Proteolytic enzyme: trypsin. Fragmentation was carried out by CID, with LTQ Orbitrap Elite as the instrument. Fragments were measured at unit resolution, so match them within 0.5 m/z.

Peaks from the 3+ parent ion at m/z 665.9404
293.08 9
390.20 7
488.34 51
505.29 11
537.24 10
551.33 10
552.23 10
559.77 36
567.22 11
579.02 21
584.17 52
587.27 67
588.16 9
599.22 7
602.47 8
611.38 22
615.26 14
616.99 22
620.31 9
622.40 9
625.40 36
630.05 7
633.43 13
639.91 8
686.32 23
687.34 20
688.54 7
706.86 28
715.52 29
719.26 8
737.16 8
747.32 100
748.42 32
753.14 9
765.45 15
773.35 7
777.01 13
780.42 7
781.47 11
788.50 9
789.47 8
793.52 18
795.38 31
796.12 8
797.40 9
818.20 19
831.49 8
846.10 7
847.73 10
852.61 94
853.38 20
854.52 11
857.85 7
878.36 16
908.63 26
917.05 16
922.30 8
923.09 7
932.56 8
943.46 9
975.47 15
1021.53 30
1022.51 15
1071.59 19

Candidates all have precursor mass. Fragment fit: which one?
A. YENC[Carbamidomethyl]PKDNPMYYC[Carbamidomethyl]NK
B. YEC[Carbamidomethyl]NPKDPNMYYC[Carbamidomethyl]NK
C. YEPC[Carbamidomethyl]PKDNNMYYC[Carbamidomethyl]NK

A, YENC[Carbamidomethyl]PKDNPMYYC[Carbamidomethyl]NK.

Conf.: confident, 99%
Identified fragments: y(4) (584.17), y(5) (747.32), y(6) (878.36), y(7) (975.47), y(7)++ (488.34), y(11)++ (715.52), y(12)++ (795.38), y(13)++ (852.61), b(2) (293.08), b(4) (567.22), b(8) (1021.53), b(9)++ (559.77), b(10)++ (625.40), b(12)++ (788.50), b(3)-NH3 (390.20), y(5) isotope (748.42), b(8) isotope (1022.51)